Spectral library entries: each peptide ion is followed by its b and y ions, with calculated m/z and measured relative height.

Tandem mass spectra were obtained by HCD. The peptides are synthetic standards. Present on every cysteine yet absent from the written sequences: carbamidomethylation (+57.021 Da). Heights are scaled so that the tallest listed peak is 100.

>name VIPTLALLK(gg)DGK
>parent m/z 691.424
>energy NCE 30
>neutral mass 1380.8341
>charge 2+
> MZ=147.113 | abundance=2 | annotation=y(1)
> MZ=204.134 | abundance=5 | annotation=y(2)
> MZ=213.160 | abundance=7 | annotation=b(2)
> MZ=319.161 | abundance=4 | annotation=y(3)
> MZ=486.298 | abundance=1 | annotation=y(8)²⁺
> MZ=561.299 | abundance=10 | annotation=y(4)
> MZ=585.348 | abundance=100 | annotation=y(10)²⁺
> MZ=595.381 | abundance=1 | annotation=b(6)
> MZ=641.890 | abundance=2 | annotation=y(11)²⁺
> MZ=674.383 | abundance=11 | annotation=y(5)
> MZ=787.467 | abundance=12 | annotation=y(6)
> MZ=858.504 | abundance=18 | annotation=y(7)
> MZ=971.588 | abundance=15 | annotation=y(8)
> MZ=1072.636 | abundance=9 | annotation=y(9)
> MZ=1169.689 | abundance=28 | annotation=y(10)

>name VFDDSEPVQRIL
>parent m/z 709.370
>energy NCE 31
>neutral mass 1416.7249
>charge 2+
> MZ=132.102 | abundance=2 | annotation=y(1)
> MZ=245.186 | abundance=2 | annotation=y(2)
> MZ=247.144 | abundance=20 | annotation=b(2)
> MZ=362.171 | abundance=9 | annotation=b(3)
> MZ=363.237 | abundance=3 | annotation=y(6)²⁺
> MZ=401.287 | abundance=12 | annotation=y(3)
> MZ=477.198 | abundance=5 | annotation=b(4)
> MZ=529.346 | abundance=11 | annotation=y(4)
> MZ=564.230 | abundance=2 | annotation=b(5)
> MZ=587.280 | abundance=3 | annotation=b(10)²⁺
> MZ=628.414 | abundance=4 | annotation=y(5)
> MZ=693.273 | abundance=3 | annotation=b(6)
> MZ=725.467 | abundance=100 | annotation=y(6)
> MZ=854.509 | abundance=12 | annotation=y(7)
> MZ=941.541 | abundance=19 | annotation=y(8)
> MZ=1056.568 | abundance=13 | annotation=y(9)
> MZ=1171.595 | abundance=42 | annotation=y(10)
> MZ=1173.553 | abundance=2 | annotation=b(10)
> MZ=1318.664 | abundance=6 | annotation=y(11)

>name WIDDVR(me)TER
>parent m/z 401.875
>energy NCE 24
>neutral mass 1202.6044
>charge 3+
> MZ=175.119 | abundance=4 | annotation=y(1)
> MZ=288.167 | abundance=1 | annotation=y(4)²⁺
> MZ=300.171 | abundance=3 | annotation=b(2)
> MZ=337.701 | abundance=100 | annotation=y(5)²⁺
> MZ=395.214 | abundance=17 | annotation=y(6)²⁺
> MZ=405.209 | abundance=1 | annotation=y(3)
> MZ=452.728 | abundance=69 | annotation=y(7)²⁺
> MZ=509.270 | abundance=97 | annotation=y(8)²⁺
> MZ=530.225 | abundance=1 | annotation=b(4)
> MZ=575.326 | abundance=3 | annotation=y(4)

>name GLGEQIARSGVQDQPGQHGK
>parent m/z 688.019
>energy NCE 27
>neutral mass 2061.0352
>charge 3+
> MZ=171.113 | abundance=16 | annotation=b(2)
> MZ=204.134 | abundance=6 | annotation=y(2)
> MZ=228.134 | abundance=10 | annotation=b(3)
> MZ=312.167 | abundance=11 | annotation=y(6)²⁺
> MZ=341.193 | abundance=8 | annotation=y(3)
> MZ=357.177 | abundance=9 | annotation=b(4)
> MZ=376.196 | abundance=4 | annotation=y(7)²⁺
> MZ=433.709 | abundance=1 | annotation=y(8)²⁺
> MZ=485.235 | abundance=8 | annotation=b(5)
> MZ=497.739 | abundance=6 | annotation=y(9)²⁺
> MZ=526.273 | abundance=5 | annotation=y(5)
> MZ=534.793 | abundance=4 | annotation=b(11)²⁺
> MZ=598.320 | abundance=6 | annotation=b(6)
> MZ=598.823 | abundance=5 | annotation=b(12)²⁺
> MZ=619.300 | abundance=2 | annotation=y(12)²⁺
> MZ=623.326 | abundance=61 | annotation=y(6)
> MZ=656.336 | abundance=10 | annotation=b(13)²⁺
> MZ=669.357 | abundance=8 | annotation=b(7)
> MZ=697.350 | abundance=14 | annotation=y(13)²⁺
> MZ=720.365 | abundance=10 | annotation=b(14)²⁺
> MZ=732.869 | abundance=54 | annotation=y(14)²⁺
> MZ=751.385 | abundance=8 | annotation=y(7)
> MZ=789.411 | abundance=44 | annotation=y(15)²⁺
> MZ=825.458 | abundance=5 | annotation=b(8)
> MZ=853.440 | abundance=56 | annotation=y(16)²⁺
> MZ=866.411 | abundance=15 | annotation=y(8)
> MZ=917.961 | abundance=11 | annotation=y(17)²⁺
> MZ=929.961 | abundance=6 | annotation=b(18)²⁺
> MZ=946.472 | abundance=100 | annotation=y(18)²⁺
> MZ=958.472 | abundance=2 | annotation=b(19)²⁺
> MZ=969.511 | abundance=6 | annotation=b(10)
> MZ=994.470 | abundance=10 | annotation=y(9)
> MZ=1068.580 | abundance=14 | annotation=b(11)
> MZ=1196.638 | abundance=4 | annotation=b(12)
> MZ=1237.592 | abundance=2 | annotation=y(12)
> MZ=1311.665 | abundance=8 | annotation=b(13)
> MZ=1439.724 | abundance=4 | annotation=b(14)